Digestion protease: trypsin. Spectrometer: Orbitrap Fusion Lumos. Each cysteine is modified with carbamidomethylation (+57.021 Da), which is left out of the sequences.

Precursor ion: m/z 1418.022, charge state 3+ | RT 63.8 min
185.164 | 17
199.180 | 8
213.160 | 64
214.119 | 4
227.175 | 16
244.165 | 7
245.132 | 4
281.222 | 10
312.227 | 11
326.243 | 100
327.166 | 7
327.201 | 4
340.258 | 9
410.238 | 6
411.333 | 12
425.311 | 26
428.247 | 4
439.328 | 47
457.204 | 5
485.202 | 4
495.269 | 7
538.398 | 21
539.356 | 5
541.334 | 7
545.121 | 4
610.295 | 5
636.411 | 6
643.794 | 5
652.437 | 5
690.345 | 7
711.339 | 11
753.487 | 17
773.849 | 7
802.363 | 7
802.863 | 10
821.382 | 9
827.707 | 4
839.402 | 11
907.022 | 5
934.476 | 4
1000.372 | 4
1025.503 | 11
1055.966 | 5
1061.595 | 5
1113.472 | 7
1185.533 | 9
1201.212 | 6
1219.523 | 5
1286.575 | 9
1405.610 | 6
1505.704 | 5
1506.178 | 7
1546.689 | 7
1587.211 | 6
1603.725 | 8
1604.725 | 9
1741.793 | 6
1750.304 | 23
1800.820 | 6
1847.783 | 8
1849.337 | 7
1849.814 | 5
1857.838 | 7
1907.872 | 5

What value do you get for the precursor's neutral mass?
Computed: 4251.044 Da. Method: (m/z − 1.00728) × 3.

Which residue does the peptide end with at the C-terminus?
K (lysine).

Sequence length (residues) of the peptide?
37 amino acid residues.

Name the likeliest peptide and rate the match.
VIILVNTPTQYSIMIQNVDVYDEGPYTCSVQTDNHPK (secure, 99%)

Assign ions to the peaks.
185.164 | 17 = a2
199.180 | 8 = II-CO internal
213.160 | 64 = b2
214.119 | 4 = VN internal
227.175 | 16 = II internal
244.165 | 7 = y2
245.132 | 4 = IM internal
281.222 | 10 = ?
312.227 | 11 = ?
326.243 | 100 = b3
327.166 | 7 = PTQ internal
327.201 | 4 = LVN internal
340.258 | 9 = IIL internal
410.238 | 6 = ?
411.333 | 12 = a4
425.311 | 26 = ?
428.247 | 4 = ?
439.328 | 47 = b4
457.204 | 5 = QNVD internal
485.202 | 4 = ?
495.269 | 7 = y4
538.398 | 21 = b5
539.356 | 5 = ?
541.334 | 7 = ?
545.121 | 4 = ?
610.295 | 5 = y5
636.411 | 6 = ?
643.794 | 5 = y11²⁺
652.437 | 5 = b6
690.345 | 7 = PTQYSI internal
711.339 | 11 = y6
753.487 | 17 = b7
773.849 | 7 = y13²⁺
802.363 | 7 = y14²⁺
802.863 | 10 = y14²⁺ iso1
821.382 | 9 = y7-H2O
827.707 | 4 = ?
839.402 | 11 = y7
907.022 | 5 = ?
934.476 | 4 = ?
1000.372 | 4 = ?
1025.503 | 11 = y9
1055.966 | 5 = ?
1061.595 | 5 = ?
1113.472 | 7 = ?
1185.533 | 9 = y10
1201.212 | 6 = ?
1219.523 | 5 = y21²⁺
1286.575 | 9 = y11
1405.610 | 6 = y24²⁺
1505.704 | 5 = ?
1506.178 | 7 = ?
1546.689 | 7 = y13
1587.211 | 6 = y27²⁺
1603.725 | 8 = y14
1604.725 | 9 = y14 iso1
1741.793 | 6 = y30-NH3²⁺
1750.304 | 23 = y30²⁺
1800.820 | 6 = y31²⁺
1847.783 | 8 = y16
1849.337 | 7 = y32-NH3²⁺
1849.814 | 5 = ?
1857.838 | 7 = y32²⁺
1907.872 | 5 = ?

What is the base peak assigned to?
The ion b3 gives the peak at m/z 326.243; it corresponds to the first 3 residues (VII), charge 1+.

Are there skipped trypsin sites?
Missed cleavages: none.

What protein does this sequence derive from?
Opioid-binding protein/cell adhesion molecule (OPCML, Q14982), residues 88 to 124.

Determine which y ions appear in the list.
y2, y4, y5, y6, y7, y9, y10, y11, y13, y14, y16, y21, y24, y27, y30, y31 and y32.